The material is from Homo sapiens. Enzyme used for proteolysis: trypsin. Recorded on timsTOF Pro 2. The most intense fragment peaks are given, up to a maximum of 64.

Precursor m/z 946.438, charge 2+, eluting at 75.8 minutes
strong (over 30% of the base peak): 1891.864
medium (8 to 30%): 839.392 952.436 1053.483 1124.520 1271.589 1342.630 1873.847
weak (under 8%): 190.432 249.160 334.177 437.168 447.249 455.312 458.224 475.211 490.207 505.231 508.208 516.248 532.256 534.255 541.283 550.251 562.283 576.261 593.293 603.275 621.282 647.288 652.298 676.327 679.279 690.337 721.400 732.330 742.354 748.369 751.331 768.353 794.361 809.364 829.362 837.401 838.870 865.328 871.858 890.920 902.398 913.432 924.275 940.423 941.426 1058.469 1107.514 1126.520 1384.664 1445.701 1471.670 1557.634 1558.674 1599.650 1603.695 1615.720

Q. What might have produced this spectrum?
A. LYGSEAFATDFQDSAAAK
Est. probability: 0.99

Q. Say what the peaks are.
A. 249.160 (a(2)+); 334.177 (b(3)+); 437.168 (int(YGSE)); 447.249 (y(5)+); 550.251 (b(5)+); 562.283 (y(6)+); 593.293 (a(6)+); 603.275 (b(6)-H2O+); 621.282 (b(6)+); 690.337 (y(7)+); 768.353 (b(7)+); 837.401 (y(8)+); 839.392 (b(8)+); 952.436 (y(9)+); 1053.483 (y(10)+); 1124.520 (y(11)+); 1271.589 (y(12)+); 1342.630 (y(13)+); 1471.670 (y(14)+); 1558.674 (y(15)+); 1603.695 (b(15)+); 1615.720 (y(16)+); 1891.864 (p+)

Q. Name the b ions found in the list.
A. b3, b5, b6, b7, b8 and b15.